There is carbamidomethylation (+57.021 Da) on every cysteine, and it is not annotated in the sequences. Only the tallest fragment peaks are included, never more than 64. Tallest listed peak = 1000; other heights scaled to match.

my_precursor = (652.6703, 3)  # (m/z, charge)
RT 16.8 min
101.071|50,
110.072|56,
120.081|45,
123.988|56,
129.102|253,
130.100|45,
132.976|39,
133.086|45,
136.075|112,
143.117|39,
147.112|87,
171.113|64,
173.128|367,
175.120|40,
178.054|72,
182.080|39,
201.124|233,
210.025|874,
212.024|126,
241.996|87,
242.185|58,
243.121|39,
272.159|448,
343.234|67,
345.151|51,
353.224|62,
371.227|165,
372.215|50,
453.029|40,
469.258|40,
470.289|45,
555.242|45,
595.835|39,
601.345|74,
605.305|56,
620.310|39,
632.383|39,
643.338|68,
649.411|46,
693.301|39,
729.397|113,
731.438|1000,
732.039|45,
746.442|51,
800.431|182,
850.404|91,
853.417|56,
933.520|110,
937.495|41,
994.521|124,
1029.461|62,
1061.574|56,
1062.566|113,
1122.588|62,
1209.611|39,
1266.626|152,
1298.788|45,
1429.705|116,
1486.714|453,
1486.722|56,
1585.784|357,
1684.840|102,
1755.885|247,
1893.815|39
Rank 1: TVAVVGYGSQGHAQAQNLR
How sure: 0.99
PTMs: none
Chemical formula: C83H134N28O27
Mass error: -4.2 ppm
Matched intensity: 49%
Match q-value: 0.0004
Measured neutral mass: 1954.989 Da
Residues whose order the peaks leave open: T1-V2, A15-L18
Peaks accounted for:
101.071|50 <imm Q>,
110.072|56 <imm H>,
120.081|45 <unassigned>,
123.988|56 <unassigned>,
129.102|253 <unassigned>,
130.100|45 <unassigned>,
132.976|39 <unassigned>,
133.086|45 <unassigned>,
136.075|112 <imm Y>,
143.117|39 <int. VA-CO>,
147.112|87 <unassigned>,
171.113|64 <int. VA>,
173.128|367 <a2+>,
175.120|40 <y1+>,
178.054|72 <unassigned>,
182.080|39 <unassigned>,
201.124|233 <b2+>,
210.025|874 <unassigned>,
212.024|126 <unassigned>,
241.996|87 <unassigned>,
242.185|58 <unassigned>,
243.121|39 <unassigned>,
272.159|448 <b3+>,
343.234|67 <a4+>,
345.151|51 <unassigned>,
353.224|62 <b4-H2O+>,
371.227|165 <b4+>,
372.215|50 <unassigned>,
453.029|40 <unassigned>,
469.258|40 <y8++>,
470.289|45 <b5+>,
555.242|45 <unassigned>,
595.835|39 <unassigned>,
601.345|74 <y5+>,
605.305|56 <y11++>,
620.310|39 <unassigned>,
632.383|39 <unassigned>,
643.338|68 <unassigned>,
649.411|46 <unassigned>,
693.301|39 <unassigned>,
729.397|113 <y6+>,
731.438|1000 <unassigned>,
732.039|45 <unassigned>,
746.442|51 <unassigned>,
800.431|182 <y7+>,
850.404|91 <unassigned>,
853.417|56 <unassigned>,
933.520|110 <unassigned>,
937.495|41 <y8+>,
994.521|124 <y9+>,
1029.461|62 <unassigned>,
1061.574|56 <unassigned>,
1062.566|113 <unassigned>,
1122.588|62 <y10+>,
1209.611|39 <y11+>,
1266.626|152 <y12+>,
1298.788|45 <unassigned>,
1429.705|116 <y13+>,
1486.714|453 <y14+>,
1486.722|56 <unassigned>,
1585.784|357 <y15+>,
1684.840|102 <y16+>,
1755.885|247 <y17+>,
1893.815|39 <unassigned>

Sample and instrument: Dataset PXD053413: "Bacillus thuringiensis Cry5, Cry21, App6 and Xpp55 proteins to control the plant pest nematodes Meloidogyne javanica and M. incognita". The analysed material came from Bacillus thuringiensis. enzyme=trypsin. Tandem mass spectra were obtained on TripleTOF 6600.